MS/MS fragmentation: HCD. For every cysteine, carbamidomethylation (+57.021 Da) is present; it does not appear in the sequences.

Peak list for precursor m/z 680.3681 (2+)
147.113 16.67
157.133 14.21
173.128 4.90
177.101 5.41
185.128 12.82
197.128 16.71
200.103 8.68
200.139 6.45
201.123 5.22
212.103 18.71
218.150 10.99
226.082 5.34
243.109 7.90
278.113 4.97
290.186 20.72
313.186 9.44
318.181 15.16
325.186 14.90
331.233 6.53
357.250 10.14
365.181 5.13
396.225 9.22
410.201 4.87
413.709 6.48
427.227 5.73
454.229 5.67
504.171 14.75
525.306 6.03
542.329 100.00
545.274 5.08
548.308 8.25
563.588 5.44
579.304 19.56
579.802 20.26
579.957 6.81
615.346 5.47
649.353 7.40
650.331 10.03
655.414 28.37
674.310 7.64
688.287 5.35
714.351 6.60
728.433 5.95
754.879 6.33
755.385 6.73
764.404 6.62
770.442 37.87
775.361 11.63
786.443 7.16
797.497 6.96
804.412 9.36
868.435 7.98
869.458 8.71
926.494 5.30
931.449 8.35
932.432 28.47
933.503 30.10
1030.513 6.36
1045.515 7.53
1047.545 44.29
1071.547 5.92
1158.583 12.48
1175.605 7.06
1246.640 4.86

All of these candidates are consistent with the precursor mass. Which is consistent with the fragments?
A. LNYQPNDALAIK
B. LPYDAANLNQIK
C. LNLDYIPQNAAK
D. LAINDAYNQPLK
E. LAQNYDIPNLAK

Option E, LAQNYDIPNLAK.

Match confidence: high
Annotation: 542.33 y5, 1047.55 y9, 770.44 y7, 933.50 y8, 655.41 y6, 579.80 y10-H2O^2 M+1, 579.30 y10-H2O^2, 212.10 internal PN, 147.11 y1, 325.19 internal IPN, 157.13 a2, 185.13 b2, 1158.58 y10-NH3, 218.15 y2, 313.19 b3, 396.23 internal PNLA, 200.10 internal AQ, 243.11 internal QN, 1175.61 y10, 331.23 y3, 200.14 y2-H2O, 1030.51 y9-NH3, 525.31 y5-NH3, 427.23 b4, 688.29 b6-NH3, 201.12 y2-NH3, 278.11 internal NY, 410.20 b4-NH3, 1246.64 y11